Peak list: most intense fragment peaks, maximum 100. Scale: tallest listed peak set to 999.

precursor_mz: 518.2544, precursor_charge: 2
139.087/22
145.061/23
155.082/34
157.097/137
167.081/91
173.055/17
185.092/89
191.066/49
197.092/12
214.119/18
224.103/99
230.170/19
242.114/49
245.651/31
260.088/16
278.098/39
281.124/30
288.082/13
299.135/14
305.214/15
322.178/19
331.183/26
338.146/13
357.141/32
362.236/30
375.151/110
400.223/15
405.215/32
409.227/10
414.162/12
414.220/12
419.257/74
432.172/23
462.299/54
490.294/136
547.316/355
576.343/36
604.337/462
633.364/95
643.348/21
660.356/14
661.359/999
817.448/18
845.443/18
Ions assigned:
191.066 y2 +GD
278.098 y3 +S
375.151 y4 +P
432.172 y5 +G
362.236 b1 +[TMTpro]-G
419.257 b2 +G
490.294 b3 +A
547.316 b4 +G
604.337 b5 +G
661.359 b6 +G
845.443 b8 +PS
173.055 y2-H2O
260.088 y3-H2O
357.141 y4-H2O
414.162 y5-H2O
643.348 b6-H2O
462.299 a3
576.343 a5
633.364 a6
817.448 a8
145.061 internal SG
155.082 internal GP
157.097 internal PS-CO
167.081 internal PS-H2O
185.092 internal PS
224.103 internal GPS-H2O
242.114 internal GPS
299.135 internal GGPS
305.214 tag ion
Top candidate: [TMTpro]-GGAGGGPSGD
Match confidence: 99%
Modifications: a TMTpro tag on the N-terminus
Calculated monoisotopic mass: 1034.4953 Da
Error: -1.1 ppm
Bond coverage: 8 of 9
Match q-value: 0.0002
Protein: Neurogranin (Nrgn, Q04940)
Species: Rattus norvegicus
Measured neutral mass: 1034.494 Da

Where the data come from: Sample from Rattus norvegicus. Experimental condition: material: hippocampus; time: aged (70 weeks old at start); tmt mix: ethanol gavage and water gavage rats; fraction: 8. Enzymatic digestion was performed using trypsin. Spectra from Q Exactive HF.